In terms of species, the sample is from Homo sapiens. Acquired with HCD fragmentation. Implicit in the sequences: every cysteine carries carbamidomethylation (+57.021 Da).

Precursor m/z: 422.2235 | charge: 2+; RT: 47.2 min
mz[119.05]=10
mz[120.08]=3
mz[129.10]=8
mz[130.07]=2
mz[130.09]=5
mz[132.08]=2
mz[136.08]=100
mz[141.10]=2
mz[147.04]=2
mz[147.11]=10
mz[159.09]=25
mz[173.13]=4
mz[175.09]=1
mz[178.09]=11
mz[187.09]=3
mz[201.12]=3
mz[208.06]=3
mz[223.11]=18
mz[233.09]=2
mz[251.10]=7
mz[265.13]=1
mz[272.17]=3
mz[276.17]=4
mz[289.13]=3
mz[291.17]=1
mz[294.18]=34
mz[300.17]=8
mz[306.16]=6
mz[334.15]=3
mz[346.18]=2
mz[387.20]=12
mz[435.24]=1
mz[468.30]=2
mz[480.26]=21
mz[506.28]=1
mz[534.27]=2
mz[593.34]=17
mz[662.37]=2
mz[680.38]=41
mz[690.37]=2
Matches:
- YSLWFK (confidence 0.99)
Theoretical neutral mass: 842.4327 Da | Share of listed intensity explained: 88% | Bond coverage: 5 of 5 | Observed mass: 842.432 Da | Residues the ladder does not order: none
Fragment annotation: 120.08 = immonium F; 129.10 = y(1)-H2O; 130.09 = y(1)-NH3; 136.08 = immonium Y; 147.11 = y(1); 159.09 = immonium W; 173.13 = int(SL-CO); 201.12 = int(SL); 223.11 = a(2); 233.09 = b(2)-H2O; 251.10 = b(2); 272.17 = int(LW-CO); 276.17 = y(2)-H2O; 294.18 = y(2); 300.17 = int(LW); 306.16 = int(WF-CO); 334.15 = int(WF); 346.18 = b(3)-H2O; 387.20 = int(SLW); 480.26 = y(3); 534.27 = int(SLWF); 593.34 = y(4); 662.37 = y(5)-H2O; 680.38 = y(5)